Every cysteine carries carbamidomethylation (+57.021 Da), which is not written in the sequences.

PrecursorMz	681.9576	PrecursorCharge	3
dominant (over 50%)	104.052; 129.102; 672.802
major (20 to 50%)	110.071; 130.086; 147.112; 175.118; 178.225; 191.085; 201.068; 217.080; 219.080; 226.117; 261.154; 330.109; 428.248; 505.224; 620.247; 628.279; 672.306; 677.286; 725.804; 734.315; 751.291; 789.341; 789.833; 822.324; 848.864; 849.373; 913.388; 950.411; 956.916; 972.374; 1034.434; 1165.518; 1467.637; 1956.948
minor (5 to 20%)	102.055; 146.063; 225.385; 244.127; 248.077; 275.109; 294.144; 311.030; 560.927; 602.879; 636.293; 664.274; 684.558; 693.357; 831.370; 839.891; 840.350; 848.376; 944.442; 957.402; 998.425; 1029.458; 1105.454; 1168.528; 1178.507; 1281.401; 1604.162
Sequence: MSETQNSTSQKAMDEDNK - 99%
Theoretical neutral mass: 2042.8521 Da
Share of listed intensity explained: 55%
Backbone bonds with an ion: 13 of 17
Neutral mass: 2042.851 Da
Order taken from the database: T4-Q5, S7-T8, S9-Q10, E15-D16
Assignments: 102.055 immonium E; 104.052 immonium M; 129.102 y1-H2O+; 130.086 y1-NH3+; 147.112 y1+; 191.085 a2+; 201.068 b2-H2O+; 217.080 int. SE; 219.080 b2+; 244.127 y2-NH3+; 261.154 y2+; 330.109 b3-H2O+; 505.224 y4+; 620.247 y5+; 677.286 y12++; 725.804 y13-NH3++; 734.315 y13++; 751.291 y6+; 789.341 y14-H2O++; 789.833 y14-NH3++; 822.324 y7+; 840.350 y15-NH3++; 848.864 y15++; 849.373 y15++ 13C; 913.388 y16++; 950.411 y8+; 956.916 y17++; 1165.518 y10+; 1467.637 y13+

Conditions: The sample: run type: standard. MS/MS fragmentation: HCD. Source: synthetic peptides.